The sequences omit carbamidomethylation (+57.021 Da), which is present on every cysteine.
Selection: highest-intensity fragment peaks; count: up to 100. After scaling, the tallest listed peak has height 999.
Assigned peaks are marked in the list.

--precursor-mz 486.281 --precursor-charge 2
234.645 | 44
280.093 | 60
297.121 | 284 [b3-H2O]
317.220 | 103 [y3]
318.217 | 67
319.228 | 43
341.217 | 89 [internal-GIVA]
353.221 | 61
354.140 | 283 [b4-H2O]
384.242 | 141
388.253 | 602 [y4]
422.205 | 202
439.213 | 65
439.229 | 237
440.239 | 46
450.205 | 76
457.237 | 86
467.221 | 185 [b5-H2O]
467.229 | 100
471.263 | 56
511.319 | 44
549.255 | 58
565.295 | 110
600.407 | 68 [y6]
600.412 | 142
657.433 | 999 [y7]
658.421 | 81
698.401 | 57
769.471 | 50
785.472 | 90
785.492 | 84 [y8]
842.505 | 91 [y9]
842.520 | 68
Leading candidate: EGQGIVALGK (secure, 99%)
Formula: C42H74N12O14
Monoisotopic mass: 970.5447 Da
Matched intensity: 58%

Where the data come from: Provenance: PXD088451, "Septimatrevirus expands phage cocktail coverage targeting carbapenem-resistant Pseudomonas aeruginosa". Digestion was done with trypsin. Tandem mass spectra were obtained on timsTOF HT.